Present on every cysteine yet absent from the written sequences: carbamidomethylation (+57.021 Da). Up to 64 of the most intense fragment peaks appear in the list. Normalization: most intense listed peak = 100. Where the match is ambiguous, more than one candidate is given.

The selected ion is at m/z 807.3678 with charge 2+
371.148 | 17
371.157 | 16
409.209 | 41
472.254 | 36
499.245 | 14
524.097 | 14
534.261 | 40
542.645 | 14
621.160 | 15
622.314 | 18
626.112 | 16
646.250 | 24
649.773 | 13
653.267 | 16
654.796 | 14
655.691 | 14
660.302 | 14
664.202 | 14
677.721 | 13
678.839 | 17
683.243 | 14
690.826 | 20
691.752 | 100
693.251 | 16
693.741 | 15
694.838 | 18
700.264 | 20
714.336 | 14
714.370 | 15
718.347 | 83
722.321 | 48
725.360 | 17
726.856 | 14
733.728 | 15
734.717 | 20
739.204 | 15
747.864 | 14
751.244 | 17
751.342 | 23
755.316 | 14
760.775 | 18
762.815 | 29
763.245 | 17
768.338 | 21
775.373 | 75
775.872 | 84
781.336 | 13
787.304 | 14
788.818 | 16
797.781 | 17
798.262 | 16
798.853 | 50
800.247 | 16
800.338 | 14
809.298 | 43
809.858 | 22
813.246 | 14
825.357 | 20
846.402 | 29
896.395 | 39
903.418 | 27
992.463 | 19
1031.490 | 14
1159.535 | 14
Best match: LGHM[+15.9949]QQGGAPSPFDR
P(correct): 99%
Other possibilities: none found
Chemical formula: C68H104N22O22S; Monoisotopic mass: 1612.7416 Da; Precursor mass error: -12.7 ppm; Share of listed intensity explained: 35%; Cleavages seen: 8 of 14; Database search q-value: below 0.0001
Explained peaks:
* 534.26 = y4
* 718.35 = y6
* 722.32 = y13 2+
* 768.34 = b7
* 775.37 = precursor-CH4SO 2+
* 775.87 = precursor-CH4SO 2+ isotope
* 798.85 = precursor-NH3 2+
* 825.36 = b8
* 846.40 = y8
* 896.40 = b9
* 903.42 = y9
* 1031.49 = y10
* 1159.54 = y11

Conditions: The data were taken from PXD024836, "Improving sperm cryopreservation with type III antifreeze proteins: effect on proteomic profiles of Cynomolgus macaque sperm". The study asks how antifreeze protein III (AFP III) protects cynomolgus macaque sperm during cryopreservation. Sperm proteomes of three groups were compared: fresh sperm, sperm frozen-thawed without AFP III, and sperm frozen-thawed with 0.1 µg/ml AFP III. The sample: organism: Macaca fascicularis; material: sperm. Peptides were generated by digestion with trypsin. These spectra were measured on timsTOF Pro.